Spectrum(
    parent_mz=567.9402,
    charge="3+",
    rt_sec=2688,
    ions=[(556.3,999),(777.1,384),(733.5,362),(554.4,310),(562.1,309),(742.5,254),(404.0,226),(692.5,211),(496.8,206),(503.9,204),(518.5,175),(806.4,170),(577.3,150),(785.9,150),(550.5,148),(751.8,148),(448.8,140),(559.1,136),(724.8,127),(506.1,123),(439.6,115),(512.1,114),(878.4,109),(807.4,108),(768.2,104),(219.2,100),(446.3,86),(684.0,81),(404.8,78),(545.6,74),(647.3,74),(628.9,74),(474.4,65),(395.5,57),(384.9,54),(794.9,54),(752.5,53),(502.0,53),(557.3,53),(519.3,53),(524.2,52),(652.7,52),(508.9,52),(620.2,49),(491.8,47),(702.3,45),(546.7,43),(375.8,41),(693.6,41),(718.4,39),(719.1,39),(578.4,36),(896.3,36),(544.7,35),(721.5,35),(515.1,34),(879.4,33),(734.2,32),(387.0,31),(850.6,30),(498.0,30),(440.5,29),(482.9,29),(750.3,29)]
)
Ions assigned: {"y2 +SL": 219.2, "y4 +KV": 446.3, "y5 +M": 577.3, "y7 +ND": 806.4, "y13++": 718.4, "b6": 768.2, "b8 +GA": 896.3, "b8++": 448.8, "b9++ +N": 506.1, "b11++ +DM": 628.9, "b13++ +KV": 742.5, "b14++ +S": 785.9, "b5-H2O": 647.3, "b6-H2O": 750.3, "b8-H2O": 878.4, "b9-H2O++": 496.8, "b10-H2O++": 554.4, "b12-H2O++": 684.0, "b13-H2O++": 733.5, "b14-H2O++": 777.1, "y7++ or b7-H2O++": 404.0, "y8++ or b8-H2O++": 439.6, "y6 or b12++": 692.5, "parent-H2O+++": 562.1, "y5 iso1": 578.4, "y7 iso1": 807.4, "b8-H2O iso1": 879.4}
First choice: EHRLECGANDMKVSL
Confidence in the match: 99%
Calculated monoisotopic mass: 1700.7974 Da | Precursor error: +0.8 ppm | Bonds covered: 8 of 14 | Protein: Uromodulin (UMOD, P07911) | Precursor neutral mass: 1700.799 Da | Residues whose order the peaks leave open: E1-H2, R3-C6, G7-A8, K12-V13

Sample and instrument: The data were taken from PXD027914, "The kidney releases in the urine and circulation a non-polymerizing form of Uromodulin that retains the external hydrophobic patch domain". The sample originates from Homo sapiens. Experimental condition: method: Orbitrap Fusion Lumos, chymotrypsin digest, CID. Protease: chymotrypsin. The spectra were recorded with CID fragmentation. Expect fragment mass errors of up to 0.5 m/z.